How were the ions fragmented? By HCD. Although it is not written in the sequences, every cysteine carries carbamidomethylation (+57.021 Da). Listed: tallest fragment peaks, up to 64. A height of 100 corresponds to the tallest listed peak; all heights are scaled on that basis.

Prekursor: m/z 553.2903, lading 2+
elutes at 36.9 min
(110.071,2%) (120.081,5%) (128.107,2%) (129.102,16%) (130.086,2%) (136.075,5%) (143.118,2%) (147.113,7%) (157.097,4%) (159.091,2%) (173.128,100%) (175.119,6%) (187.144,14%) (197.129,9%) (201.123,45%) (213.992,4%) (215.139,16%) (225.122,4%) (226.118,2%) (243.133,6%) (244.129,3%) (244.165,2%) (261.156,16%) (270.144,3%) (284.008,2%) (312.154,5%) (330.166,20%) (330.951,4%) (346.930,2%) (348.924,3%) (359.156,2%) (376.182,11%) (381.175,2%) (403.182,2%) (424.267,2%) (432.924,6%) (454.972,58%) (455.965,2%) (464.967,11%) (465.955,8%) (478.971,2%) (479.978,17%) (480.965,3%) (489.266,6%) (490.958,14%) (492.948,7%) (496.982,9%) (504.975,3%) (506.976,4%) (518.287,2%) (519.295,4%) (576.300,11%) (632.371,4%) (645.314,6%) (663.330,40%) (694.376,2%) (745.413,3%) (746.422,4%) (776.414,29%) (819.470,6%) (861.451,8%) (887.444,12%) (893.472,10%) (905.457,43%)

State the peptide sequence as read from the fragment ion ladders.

At charge 2+, a precursor m/z of 553.2903 gives a neutral mass of 1104.566 Da.

y ladder, read from the C-terminal end, beginning with water plus a proton (19.018):
y1 147.113: +128.095 = K
y2 261.156: +114.043 = N
y3 376.182: +115.026 = D
y4 489.266: +113.084 = L/I
y5 576.300: +87.034 = S
y6 663.330: +87.030 = S
y7 776.414: +113.084 = L/I
y8 905.457: +129.043 = E
Final y -> MH+: 200.12 = perhaps L/I + S, or T + V (order unknown)

b series, read from the N-terminus, beginning at a proton (1.007):
b2 201.123: +200.116 = perhaps L/I + S, or T + V (order unknown)
b3 330.166: +129.043 = E

What the steps support is <gap 200.116>ELSSLDNK; they leave the rest open. I and L are not distinguished.

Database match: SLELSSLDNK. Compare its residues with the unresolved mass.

200.116: SL, 200.116 by calculation
Calculated mass 1104.566 Da; observed 1104.566 Da.

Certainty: 99%
Interpreted peaks:
- 129.10: y1-18
- 130.09: y1-17
- 147.11: y1
- 173.13: a2
- 201.12: b2
- 215.14: internal-LE-28
- 225.12: internal-LE-18
- 243.13: internal-LE
- 244.13: y2-17
- 261.16: y2
- 312.15: b3-18
- 330.17: b3
- 359.16: y3-17
- 376.18: y3
- 403.18: internal-SSLD
- 489.27: y4
- 576.30: y5
- 645.31: y6-18
- 663.33: y6
- 776.41: y7
- 887.44: y8-18
- 905.46: y8